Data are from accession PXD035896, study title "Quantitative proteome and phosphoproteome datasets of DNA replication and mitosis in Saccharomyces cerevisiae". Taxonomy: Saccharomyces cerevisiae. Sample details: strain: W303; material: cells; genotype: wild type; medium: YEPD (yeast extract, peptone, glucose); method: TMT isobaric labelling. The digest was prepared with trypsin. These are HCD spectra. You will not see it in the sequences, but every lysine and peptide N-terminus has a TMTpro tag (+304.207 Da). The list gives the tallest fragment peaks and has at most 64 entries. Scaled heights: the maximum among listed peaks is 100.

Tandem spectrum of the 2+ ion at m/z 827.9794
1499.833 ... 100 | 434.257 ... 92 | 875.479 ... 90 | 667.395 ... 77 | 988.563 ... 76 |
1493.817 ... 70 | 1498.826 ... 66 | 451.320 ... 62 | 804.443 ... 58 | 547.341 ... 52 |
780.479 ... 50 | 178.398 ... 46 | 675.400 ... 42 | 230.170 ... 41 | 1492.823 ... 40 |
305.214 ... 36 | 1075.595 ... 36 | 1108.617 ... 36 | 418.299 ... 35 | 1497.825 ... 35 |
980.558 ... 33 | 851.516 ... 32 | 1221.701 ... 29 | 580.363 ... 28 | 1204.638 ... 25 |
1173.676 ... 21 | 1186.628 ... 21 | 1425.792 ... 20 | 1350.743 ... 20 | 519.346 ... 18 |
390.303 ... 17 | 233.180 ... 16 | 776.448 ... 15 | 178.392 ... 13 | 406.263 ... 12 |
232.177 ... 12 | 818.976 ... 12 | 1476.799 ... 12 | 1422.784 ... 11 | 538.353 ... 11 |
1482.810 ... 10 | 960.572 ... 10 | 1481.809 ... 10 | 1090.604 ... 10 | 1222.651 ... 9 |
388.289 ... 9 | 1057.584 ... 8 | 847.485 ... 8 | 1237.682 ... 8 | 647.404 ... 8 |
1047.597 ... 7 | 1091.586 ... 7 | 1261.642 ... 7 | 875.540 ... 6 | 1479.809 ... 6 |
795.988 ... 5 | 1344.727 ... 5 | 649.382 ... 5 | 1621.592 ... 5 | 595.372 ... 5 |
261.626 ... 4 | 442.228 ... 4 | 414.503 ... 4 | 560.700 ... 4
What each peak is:
305.214	tag ion
406.263	a1
434.257	b1
442.228	int IQEA
451.320	y1
519.346	a2
547.341	b2
580.363	y2
647.404	a3
649.382	y3-H2O
667.395	y3
675.400	b3
776.448	a4
780.479	y4
804.443	b4
818.976	precursor-H2O^2+
847.485	a5
851.516	y5
875.479	b5
960.572	a6
980.558	y6
988.563	b6
1047.597	a7
1057.584	b7-H2O
1075.595	b7
1090.604	y7-H2O
1091.586	y7-NH3
1108.617	y7
1186.628	b8-H2O
1204.638	b8
1221.701	y8
Best candidate: EIQEALSEK
Conf.: secure
PTMs: only the fixed ones | Bond coverage: 8 of 8 | Organism: Saccharomyces cerevisiae | Precursor neutral mass: 1653.944 Da